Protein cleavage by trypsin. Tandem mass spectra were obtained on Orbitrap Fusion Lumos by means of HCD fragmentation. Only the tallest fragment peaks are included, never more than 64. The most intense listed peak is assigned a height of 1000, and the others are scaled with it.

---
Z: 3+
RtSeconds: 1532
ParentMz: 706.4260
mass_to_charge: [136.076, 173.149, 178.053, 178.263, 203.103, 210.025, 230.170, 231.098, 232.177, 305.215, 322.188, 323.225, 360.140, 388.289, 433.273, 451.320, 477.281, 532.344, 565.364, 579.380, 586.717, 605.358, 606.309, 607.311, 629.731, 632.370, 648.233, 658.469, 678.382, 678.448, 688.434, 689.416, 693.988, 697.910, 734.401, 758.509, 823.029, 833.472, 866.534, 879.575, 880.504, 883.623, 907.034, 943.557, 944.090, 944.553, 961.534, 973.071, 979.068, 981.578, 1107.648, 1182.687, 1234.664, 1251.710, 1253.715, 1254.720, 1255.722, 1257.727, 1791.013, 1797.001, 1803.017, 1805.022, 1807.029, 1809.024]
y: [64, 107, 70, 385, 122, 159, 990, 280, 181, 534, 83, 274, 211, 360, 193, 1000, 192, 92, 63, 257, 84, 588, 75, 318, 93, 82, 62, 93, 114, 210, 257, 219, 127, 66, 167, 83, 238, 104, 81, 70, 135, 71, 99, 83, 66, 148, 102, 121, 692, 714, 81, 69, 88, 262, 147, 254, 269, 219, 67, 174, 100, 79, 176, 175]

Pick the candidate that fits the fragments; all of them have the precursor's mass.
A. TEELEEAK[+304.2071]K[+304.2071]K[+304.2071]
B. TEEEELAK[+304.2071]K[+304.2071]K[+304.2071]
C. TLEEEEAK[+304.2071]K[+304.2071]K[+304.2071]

Candidate A: TEELEEAK[+304.2071]K[+304.2071]K[+304.2071]. Matched b and y ions by option: 11 for A, 9 for B and 7 for C.

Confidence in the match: secure, 99%
Peak identities:
451.320	y1+
305.215	cleaved tag
231.098	b2+
823.029	y6++
360.140	b3+
693.988	y4++
203.103	a2+
629.731	y8+++
658.469	y3++
1234.664	b8+
586.717	y7+++
758.509	y5++
883.623	y2+
879.575	y7++
944.090	y8++